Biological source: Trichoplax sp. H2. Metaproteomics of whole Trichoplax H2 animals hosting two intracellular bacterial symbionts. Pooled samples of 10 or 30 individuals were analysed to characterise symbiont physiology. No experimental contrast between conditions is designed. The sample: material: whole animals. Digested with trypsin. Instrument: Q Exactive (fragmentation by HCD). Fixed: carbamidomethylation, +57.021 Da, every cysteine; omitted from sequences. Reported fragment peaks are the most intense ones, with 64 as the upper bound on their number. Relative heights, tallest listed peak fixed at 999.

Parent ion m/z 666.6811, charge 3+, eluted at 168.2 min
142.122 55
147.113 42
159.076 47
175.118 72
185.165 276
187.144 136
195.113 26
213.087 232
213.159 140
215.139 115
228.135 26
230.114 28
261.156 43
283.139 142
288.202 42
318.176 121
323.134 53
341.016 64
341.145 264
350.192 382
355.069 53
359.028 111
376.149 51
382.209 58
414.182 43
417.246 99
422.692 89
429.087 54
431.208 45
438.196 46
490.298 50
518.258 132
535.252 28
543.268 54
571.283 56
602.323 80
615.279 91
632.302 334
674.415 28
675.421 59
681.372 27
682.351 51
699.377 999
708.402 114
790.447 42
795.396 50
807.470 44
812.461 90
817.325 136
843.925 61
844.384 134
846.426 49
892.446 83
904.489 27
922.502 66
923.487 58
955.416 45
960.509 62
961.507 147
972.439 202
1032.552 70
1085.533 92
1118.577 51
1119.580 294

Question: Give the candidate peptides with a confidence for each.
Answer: ITPPPPENPDQLPGQVGNK
Match probability: 0.99
Other possibilities: n/a

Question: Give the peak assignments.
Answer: {"y1": 147.11, "y2": 261.16, "y3": 318.18, "y4": 417.25, "y6": 602.32, "y7": 699.38, "y7++": 350.19, "y8": 812.46, "y15++": 795.40, "y16++": 843.93, "y17++": 892.45, "b2": 215.14, "b8": 846.43, "y7-NH3": 682.35, "y9-NH3": 923.49, "a2": 187.14, "int PGQ": 283.14, "int PEN-H2O": 323.13, "int PEN": 341.15, "int PGQV": 382.21, "int PPEN": 438.20, "int PPPPE": 518.26, "int PPPEN": 535.25, "int PPPPEN": 632.30}
Likely also present: VLSAGNDALTTLR, charge 2, m/z 665.87; its peaks: y1 175.12, b2 213.16, y2 288.20, y4 490.30, y6 674.42, y9 960.51, y11 1118.58